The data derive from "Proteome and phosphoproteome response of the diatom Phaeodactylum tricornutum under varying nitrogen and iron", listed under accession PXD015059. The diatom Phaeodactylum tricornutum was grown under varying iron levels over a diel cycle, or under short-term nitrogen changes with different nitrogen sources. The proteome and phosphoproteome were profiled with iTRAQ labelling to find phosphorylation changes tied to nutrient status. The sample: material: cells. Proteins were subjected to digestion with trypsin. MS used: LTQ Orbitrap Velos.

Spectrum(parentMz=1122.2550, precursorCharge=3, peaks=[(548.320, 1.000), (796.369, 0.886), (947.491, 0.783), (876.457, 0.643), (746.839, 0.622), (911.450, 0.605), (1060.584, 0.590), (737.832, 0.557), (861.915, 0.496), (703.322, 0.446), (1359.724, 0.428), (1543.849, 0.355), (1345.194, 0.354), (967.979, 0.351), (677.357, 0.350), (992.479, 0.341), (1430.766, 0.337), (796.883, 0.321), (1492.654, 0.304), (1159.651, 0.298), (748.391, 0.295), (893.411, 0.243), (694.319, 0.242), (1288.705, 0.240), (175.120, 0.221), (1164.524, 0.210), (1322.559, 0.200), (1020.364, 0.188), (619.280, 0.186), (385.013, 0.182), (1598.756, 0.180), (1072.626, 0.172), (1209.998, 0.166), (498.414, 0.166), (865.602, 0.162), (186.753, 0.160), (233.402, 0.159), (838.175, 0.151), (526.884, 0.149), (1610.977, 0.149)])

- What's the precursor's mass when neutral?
  (m/z − 1.00728) × 3 = 3363.743 Da.

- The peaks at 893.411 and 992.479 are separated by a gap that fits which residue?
  gap=99.068; residue=valine (V); residue mass=99.068

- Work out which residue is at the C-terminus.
  That is arginine (R).

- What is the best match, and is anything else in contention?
  [iTRAQ8plex]-SQDEEVGDGTTSVIVLAAEVLAQAEPYLR (confident, 99%)

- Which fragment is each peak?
  175.120 is y1+, 548.320 is y4+, 677.357 is y5+, 748.391 is y6+, 876.457 is y7+, 893.411 is b5+, 947.491 is y8+, 992.479 is b6+, 1060.584 is y9+, 1159.651 is y10+, 1164.524 is b8+, 1288.705 is y11+, 1359.724 is y12+, 1430.766 is y13+, 1492.654 is b12-H2O+, 1543.849 is y14+

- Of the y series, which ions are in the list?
  y1, y4, y5, y6, y7, y8, y9, y10, y11, y12, y13 and y14.

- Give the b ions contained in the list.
  b5, b6 and b8.